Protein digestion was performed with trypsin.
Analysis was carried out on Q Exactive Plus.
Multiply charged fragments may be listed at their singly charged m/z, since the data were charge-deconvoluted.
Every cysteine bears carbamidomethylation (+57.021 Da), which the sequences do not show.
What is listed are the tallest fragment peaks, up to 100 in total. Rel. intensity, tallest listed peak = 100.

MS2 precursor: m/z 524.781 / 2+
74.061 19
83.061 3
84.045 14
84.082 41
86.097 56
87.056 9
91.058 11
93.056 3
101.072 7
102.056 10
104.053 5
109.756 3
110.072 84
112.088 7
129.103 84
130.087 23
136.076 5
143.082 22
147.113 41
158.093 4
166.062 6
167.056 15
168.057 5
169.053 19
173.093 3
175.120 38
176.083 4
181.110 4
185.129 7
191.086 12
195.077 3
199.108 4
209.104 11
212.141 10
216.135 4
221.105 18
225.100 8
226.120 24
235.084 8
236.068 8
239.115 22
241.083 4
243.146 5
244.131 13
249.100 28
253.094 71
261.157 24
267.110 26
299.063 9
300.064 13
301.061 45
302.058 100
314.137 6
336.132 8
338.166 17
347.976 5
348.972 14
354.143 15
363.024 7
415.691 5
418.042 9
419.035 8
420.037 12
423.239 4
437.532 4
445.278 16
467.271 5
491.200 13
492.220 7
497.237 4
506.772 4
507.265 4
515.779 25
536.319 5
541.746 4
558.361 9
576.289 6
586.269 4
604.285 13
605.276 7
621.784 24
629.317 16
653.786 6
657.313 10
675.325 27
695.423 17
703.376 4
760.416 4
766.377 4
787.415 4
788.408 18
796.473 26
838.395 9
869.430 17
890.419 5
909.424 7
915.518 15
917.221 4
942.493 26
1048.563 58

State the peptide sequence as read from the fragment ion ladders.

The precursor is at m/z 524.781, its charge is 2+, and its neutral mass is 1047.547 Da.

Start at 19.018 (water plus a proton) and follow the y series from the C-terminus:
y1 147.113: +128.095 = K
y2 261.157: +114.044 = N
y4 445.278: +184.121 = possibly A + L/I
y5 558.361: +113.083 = L/I
y6 695.423: +137.062 = H
y7 796.473: +101.050 = T
What remains between the final y ion and the whole peptide (MH+)? 252.08 = possibly D + H

The b-ion series, read from the N-terminus, with a start of 1.007 (one proton):
b2 253.094: +252.087 = possibly D + H
b3 354.143: +101.049 = T
b4 491.200: +137.057 = H
b5 604.285: +113.085 = L/I
b6 675.325: +71.040 = A
b7 788.408: +113.083 = L/I
From the final b ion to the whole peptide (MH+ minus water): 242.14 = possibly E + L/I, or K + N

Reading, N- to C-terminus: [gap 252.087]THLALNK (unresolved stretches are given as masses). L = Leu or Ile.

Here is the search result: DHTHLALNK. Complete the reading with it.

252.087: DH, 252.086 by calculation
Its calculated mass is 1047.546 Da, and the precursor gives 1047.547.

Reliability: near certain
Fragment assignments: imm(T) = 74.061 | imm(K-NH3) = 84.082 | imm(L/I) = 86.097 | imm(N) = 87.056 | imm(H) = 110.072 | y1-H2O = 129.103 | y1-NH3 = 130.087 | y1 = 147.113 | a2 = 225.100 | b2-H2O = 235.084 | y2-H2O = 243.146 | y2-NH3 = 244.131 | b2 = 253.094 | y2 = 261.157 | b3-H2O = 336.132 | b6(2+) = 338.166 | b3 = 354.143 | THLA internal = 423.239 | y4 = 445.278 | y8(2+) = 467.271 | b4 = 491.200 | prec-H2O(2+) = 515.779 | y5 = 558.361 | a5 = 576.289 | b5-H2O = 586.269 | b5 = 604.285 | b6-H2O = 657.313 | b6 = 675.325 | y6 = 695.423 | a7 = 760.416 | b7 = 788.408 | y7 = 796.473 | y8-H2O = 915.518 | prec = 1048.563